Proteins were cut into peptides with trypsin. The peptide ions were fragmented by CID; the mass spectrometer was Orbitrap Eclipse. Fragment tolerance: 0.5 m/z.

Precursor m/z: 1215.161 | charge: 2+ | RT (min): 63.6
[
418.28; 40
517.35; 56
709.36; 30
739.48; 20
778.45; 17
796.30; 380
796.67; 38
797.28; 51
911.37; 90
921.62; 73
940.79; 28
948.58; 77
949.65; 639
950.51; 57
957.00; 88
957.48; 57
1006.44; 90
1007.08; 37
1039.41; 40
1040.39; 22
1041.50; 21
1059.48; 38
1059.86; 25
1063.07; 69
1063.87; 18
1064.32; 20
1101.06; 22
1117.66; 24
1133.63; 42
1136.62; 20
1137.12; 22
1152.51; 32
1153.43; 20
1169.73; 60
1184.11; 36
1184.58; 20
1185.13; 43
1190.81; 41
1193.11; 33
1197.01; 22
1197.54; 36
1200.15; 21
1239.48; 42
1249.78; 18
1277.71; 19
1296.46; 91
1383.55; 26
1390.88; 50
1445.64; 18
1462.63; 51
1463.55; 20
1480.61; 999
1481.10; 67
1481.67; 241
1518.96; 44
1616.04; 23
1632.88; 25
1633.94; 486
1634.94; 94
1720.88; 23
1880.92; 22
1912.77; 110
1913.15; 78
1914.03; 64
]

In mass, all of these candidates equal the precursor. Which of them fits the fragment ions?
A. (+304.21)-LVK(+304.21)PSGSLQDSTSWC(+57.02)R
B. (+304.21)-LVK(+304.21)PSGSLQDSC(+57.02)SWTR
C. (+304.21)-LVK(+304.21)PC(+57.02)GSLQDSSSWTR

Option B.

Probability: 0.99
Annotation: 709.36 (y5), 796.30 (y6), 911.37 (y7), 1039.41 (y8), 1152.51 (y9), 1239.48 (y10), 1296.46 (y11), 1383.55 (y12), 1480.61 (y13), 1912.77 (y14), 957.00 (y14(2+)), 1006.44 (y15(2+)), 418.28 (b1), 517.35 (b2), 949.65 (b3), 1133.63 (b5), 1190.81 (b6), 1277.71 (b7), 1390.88 (b8), 1518.96 (b9), 1633.94 (b10), 1720.88 (b11), 1880.92 (b12), 1462.63 (y13-18), 1616.04 (b10-18), 921.62 (a3), 1249.78 (a7), 950.51 (b3 iso1), 1040.39 (y8 iso1), 1153.43 (y9 iso1), 1634.94 (b10 iso1)